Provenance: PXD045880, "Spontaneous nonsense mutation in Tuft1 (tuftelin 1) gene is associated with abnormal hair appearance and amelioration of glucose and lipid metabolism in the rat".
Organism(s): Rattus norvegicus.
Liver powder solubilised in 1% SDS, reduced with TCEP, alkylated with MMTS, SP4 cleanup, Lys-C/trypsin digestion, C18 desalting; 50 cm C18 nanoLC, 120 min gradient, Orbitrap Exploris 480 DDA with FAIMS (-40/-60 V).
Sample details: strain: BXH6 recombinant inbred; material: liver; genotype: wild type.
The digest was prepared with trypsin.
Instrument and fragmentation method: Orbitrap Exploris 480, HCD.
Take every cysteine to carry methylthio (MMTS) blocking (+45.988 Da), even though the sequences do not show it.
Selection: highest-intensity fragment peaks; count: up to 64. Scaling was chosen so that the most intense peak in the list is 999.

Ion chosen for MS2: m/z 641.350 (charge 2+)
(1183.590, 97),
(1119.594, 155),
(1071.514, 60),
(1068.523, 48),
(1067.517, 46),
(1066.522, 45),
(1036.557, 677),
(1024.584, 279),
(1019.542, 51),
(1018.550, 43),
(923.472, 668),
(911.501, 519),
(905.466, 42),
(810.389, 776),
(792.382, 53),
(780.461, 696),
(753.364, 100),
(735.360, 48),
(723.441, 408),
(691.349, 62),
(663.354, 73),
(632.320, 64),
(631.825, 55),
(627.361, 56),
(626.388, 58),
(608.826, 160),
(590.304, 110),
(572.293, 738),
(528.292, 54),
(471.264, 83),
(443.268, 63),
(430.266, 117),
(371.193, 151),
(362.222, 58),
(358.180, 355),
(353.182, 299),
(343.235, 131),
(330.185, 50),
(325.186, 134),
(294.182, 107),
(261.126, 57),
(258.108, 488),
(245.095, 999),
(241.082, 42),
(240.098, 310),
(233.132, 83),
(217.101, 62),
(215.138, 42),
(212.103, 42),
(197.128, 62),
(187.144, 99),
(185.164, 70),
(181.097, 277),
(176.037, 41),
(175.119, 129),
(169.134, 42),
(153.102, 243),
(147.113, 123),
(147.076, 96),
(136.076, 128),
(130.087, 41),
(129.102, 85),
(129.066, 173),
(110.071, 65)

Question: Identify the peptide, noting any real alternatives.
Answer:
1) EQIMGPPVSPVK (99%)

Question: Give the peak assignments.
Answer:
129.102,y1-H2O
130.087,y1-NH3
147.113,y1
240.098,b2-H2O
241.082,b2-NH3
258.108,b2
294.182,int(PPV)
343.235,y3
353.182,b3-H2O
362.222,y7 2+
371.193,b3
430.266,y4
626.388,y6
723.441,y7
753.364,b7
780.461,y8
911.501,y9
1024.584,y10

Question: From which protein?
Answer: Deoxynucleoside triphosphate triphosphohydrolase SAMHD1 (Samhd1, D3Z898), residues 269 to 280.